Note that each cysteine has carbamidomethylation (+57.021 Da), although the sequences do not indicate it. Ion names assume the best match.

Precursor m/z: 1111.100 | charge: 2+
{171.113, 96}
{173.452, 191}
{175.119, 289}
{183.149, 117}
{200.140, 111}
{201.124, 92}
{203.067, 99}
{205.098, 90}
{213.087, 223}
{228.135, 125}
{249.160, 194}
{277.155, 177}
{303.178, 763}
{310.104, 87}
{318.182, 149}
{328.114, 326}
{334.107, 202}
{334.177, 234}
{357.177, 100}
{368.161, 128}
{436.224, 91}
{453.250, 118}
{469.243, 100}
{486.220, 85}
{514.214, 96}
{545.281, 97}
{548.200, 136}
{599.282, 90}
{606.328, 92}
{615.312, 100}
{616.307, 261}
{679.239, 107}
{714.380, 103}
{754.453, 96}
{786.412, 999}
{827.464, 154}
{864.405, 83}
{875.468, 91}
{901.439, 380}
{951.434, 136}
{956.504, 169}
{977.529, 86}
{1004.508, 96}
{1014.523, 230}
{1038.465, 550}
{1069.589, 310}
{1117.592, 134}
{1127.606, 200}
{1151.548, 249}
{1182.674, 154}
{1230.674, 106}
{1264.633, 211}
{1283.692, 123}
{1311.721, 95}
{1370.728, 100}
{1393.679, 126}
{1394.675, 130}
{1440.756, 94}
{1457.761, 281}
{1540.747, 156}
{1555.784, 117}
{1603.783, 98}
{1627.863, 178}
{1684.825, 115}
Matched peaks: 175.119 -> y1, 303.178 -> y2, 616.307 -> y5, 786.412 -> y7, 901.439 -> y8, 1014.523 -> y9, 1127.606 -> y10, 1283.692 -> y12, 1370.728 -> y13, 1457.761 -> y14, 1627.863 -> y16, 277.155 -> b2, 334.177 -> b3, 599.282 -> y5-NH3, 249.160 -> a2, 171.113 -> internal LG, 201.124 -> internal LS, 205.098 -> internal GF, 318.182 -> internal GFL, 368.161 -> internal YGF
Interpretation: LYGFLGLSSGVILN(deam)GLPTDQR
Confidence in the match: 99%
Molecular formula: C101H161N25O31 | Calculated mass: 2220.1790 Da | Explained intensity: 45% | Bonds covered: 13 of 20 | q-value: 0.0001 | Neutral mass: 2220.185 Da | Residues whose order the peaks leave open: L1-Y2, F4-L5, G6-L7, G10-V11, G15-L16, P17-D19

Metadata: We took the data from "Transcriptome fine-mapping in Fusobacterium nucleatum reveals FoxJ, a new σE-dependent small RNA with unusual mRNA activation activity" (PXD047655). The sample under study is from Fusobacterium nucleatum subsp. nucleatum ATCC 23726. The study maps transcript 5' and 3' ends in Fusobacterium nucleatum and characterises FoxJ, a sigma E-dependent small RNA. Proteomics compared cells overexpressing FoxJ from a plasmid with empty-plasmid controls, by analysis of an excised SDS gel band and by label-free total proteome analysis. Conditions of this sample: strain: ATCC 23726; material: cells; genome: NZ_CP028109.1. The peptides come from proteins digested with trypsin. Recorded with HCD fragmentation (instrument: Orbitrap Fusion).